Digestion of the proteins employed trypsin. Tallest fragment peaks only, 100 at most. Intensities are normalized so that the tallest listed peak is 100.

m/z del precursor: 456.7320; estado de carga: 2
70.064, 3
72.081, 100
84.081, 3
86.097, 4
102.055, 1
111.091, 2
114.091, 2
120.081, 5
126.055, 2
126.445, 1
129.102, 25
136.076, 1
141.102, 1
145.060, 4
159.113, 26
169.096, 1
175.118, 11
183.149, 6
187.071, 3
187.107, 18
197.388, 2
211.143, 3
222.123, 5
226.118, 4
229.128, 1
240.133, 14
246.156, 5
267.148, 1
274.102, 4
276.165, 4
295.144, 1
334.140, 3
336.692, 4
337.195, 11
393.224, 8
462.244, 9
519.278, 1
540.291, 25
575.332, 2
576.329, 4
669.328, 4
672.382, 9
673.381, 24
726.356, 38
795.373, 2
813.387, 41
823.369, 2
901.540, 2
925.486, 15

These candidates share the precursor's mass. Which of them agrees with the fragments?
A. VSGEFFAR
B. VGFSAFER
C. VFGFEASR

Candidate A.

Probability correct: 99%
Marked peaks: 72.08 [immonium V], 813.39 [y7], 726.36 [y6], 159.11 [a2], 540.29 [y4], 187.11 [b2], 175.12 [y1], 393.22 [y3], 120.08 [immonium F], 246.16 [y2], 669.33 [y5], 274.10 [int. SGE], 226.12 [b3-H2O], 145.06 [int. SG], 187.07 [int. GE], 334.14 [int. GEF], 795.37 [y7-H2O], 102.06 [immonium E], 267.15 [int. FF-CO], 169.10 [b2-H2O], 229.13 [y2-NH3], 295.14 [int. FF]